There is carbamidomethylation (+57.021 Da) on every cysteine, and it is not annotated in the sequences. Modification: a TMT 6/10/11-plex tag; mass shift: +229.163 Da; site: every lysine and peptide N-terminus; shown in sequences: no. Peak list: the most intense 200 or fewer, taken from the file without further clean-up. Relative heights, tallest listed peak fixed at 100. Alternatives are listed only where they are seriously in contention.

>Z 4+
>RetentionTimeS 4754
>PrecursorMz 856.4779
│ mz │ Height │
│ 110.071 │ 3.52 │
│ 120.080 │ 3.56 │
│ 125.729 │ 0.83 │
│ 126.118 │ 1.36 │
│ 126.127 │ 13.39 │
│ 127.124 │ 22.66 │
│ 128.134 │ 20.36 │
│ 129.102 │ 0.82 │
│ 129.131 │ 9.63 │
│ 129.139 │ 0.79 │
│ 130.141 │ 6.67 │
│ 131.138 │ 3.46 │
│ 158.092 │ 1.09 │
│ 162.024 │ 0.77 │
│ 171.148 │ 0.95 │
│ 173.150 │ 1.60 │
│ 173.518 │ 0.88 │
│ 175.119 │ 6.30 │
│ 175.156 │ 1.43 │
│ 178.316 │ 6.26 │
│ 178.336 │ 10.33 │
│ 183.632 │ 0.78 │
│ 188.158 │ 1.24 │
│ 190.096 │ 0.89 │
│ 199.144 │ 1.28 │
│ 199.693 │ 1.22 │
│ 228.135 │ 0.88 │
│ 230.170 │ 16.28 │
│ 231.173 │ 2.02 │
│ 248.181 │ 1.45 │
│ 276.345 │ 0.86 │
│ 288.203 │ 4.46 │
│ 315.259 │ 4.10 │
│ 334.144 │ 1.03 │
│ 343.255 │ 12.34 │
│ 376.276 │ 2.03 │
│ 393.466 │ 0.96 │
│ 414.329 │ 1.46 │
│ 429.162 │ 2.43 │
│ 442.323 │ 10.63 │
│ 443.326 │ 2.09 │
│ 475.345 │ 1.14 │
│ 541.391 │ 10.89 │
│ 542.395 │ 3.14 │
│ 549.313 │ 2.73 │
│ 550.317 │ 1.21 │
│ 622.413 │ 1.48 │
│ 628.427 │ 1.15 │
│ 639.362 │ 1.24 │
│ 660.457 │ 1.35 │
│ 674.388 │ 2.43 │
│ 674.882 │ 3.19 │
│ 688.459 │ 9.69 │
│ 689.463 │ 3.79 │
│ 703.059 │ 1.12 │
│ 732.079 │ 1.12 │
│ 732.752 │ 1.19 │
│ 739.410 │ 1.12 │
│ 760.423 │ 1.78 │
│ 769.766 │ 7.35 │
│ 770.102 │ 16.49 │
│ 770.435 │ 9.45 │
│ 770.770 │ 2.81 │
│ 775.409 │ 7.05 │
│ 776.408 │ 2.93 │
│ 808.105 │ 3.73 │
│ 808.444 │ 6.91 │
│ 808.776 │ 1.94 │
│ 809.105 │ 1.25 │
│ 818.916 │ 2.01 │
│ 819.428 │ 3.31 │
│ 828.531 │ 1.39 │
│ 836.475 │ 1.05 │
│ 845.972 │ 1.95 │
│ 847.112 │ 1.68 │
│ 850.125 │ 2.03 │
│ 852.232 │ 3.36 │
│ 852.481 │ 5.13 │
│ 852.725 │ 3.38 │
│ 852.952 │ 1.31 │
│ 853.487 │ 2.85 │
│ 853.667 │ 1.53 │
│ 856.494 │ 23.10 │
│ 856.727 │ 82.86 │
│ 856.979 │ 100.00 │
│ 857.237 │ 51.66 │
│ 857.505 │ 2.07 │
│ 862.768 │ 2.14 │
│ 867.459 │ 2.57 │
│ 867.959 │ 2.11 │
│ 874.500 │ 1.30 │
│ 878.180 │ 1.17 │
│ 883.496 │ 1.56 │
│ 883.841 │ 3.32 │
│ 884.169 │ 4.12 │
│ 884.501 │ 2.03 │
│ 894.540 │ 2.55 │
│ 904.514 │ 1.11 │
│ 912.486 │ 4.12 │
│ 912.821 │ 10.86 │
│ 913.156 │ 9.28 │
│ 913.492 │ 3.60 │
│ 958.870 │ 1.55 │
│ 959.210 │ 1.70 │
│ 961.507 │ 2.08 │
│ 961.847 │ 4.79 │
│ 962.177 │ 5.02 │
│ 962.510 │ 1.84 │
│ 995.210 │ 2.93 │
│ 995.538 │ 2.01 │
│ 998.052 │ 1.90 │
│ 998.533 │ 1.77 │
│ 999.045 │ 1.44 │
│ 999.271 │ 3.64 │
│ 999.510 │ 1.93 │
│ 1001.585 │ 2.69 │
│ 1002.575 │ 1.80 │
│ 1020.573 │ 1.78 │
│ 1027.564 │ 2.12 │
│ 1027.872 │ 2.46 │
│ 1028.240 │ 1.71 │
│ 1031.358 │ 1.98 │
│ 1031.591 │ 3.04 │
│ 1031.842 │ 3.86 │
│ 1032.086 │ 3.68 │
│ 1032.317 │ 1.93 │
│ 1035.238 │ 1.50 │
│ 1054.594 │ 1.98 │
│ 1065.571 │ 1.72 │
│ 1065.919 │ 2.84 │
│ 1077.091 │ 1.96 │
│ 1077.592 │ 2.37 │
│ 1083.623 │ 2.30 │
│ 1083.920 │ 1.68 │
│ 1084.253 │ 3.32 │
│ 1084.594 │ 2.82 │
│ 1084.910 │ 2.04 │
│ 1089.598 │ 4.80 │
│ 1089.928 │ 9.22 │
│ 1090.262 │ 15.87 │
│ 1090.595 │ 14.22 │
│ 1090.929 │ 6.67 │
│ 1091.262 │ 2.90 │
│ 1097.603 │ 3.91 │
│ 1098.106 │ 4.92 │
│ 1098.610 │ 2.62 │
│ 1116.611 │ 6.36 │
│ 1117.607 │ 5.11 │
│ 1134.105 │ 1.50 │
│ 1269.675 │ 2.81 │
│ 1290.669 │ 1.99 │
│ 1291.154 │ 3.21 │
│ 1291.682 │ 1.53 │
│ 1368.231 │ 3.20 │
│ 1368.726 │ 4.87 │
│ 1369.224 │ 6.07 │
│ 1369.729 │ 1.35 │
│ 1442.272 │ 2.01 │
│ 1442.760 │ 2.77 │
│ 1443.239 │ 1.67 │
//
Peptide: LVVFPTDDISLKCEASGKPEVQFR (secure, 99%)
Theoretical neutral mass: 3421.8888 Da
Matched intensity: 41%
Cleavages seen: 13 of 23
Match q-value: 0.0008
Protein's organism: Homo sapiens
Observed mass: 3421.882 Da
Residues whose order the peaks leave open: P5-D7, L11-K12, C13-E14, A15-K18, P19-E20, V21-F23
What each peak is:
127.124 tag reporter
128.134 tag reporter
770.102 y16+++ 13C
230.170 tag ion
126.127 tag reporter
343.255 b1
541.391 b3
912.821 y20+++ 13C
442.323 b2
688.459 b4
129.131 tag reporter
770.435 y16+++ 13C2
913.156 y20+++ 13C2
769.766 y16+++
775.409 y6
808.444 y17+++ 13C
130.141 tag reporter
1116.611 b8
175.119 y1
1369.224 y20++ 13C2
852.481 p-NH3++++ 13C
1117.607 b8 13C
962.177 y21+++ 13C2
1098.106 y15++ 13C
1368.726 y20++ 13C
961.847 y21+++ 13C
912.486 y20+++
315.259 a1
1097.603 y15++
689.463 b4 13C
808.105 y17+++
913.492 y20+++ 13C3
120.080 Imm-F
131.138 tag reporter
852.725 p-NH3++++ 13C2
852.232 p-NH3++++
1368.231 y20++
542.395 b3 13C
776.408 y6 13C
770.770 y16+++ 13C3
549.313 y4
1001.585 b7
1098.610 y15++ 13C2
429.162 PTDD internal
674.388 y10++
1027.564 y23+++
443.326 b2 13C
961.507 y21+++
231.173 tag ion 13C
818.916 y12++
808.776 y17+++ 13C2
962.510 y21+++ 13C3
760.423 LKCE internal
1065.571 b15-NH3++
959.210 b20+++ 13C
883.496 b18+++
958.870 b20+++
414.329 a2
126.118 tag reporter
1369.729 y20++ 13C3
809.105 y17+++ 13C3
550.317 y4 13C
703.059 y14+++
732.079 y15+++
158.092 y1-NH3
129.139 tag reporter

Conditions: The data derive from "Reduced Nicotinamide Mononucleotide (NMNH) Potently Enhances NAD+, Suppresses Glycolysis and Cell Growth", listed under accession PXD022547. Organism of origin: Homo sapiens. Sample details: material: cultured cells. enzyme=trypsin. The instrument was Orbitrap Fusion Lumos, and the fragmentation method was HCD.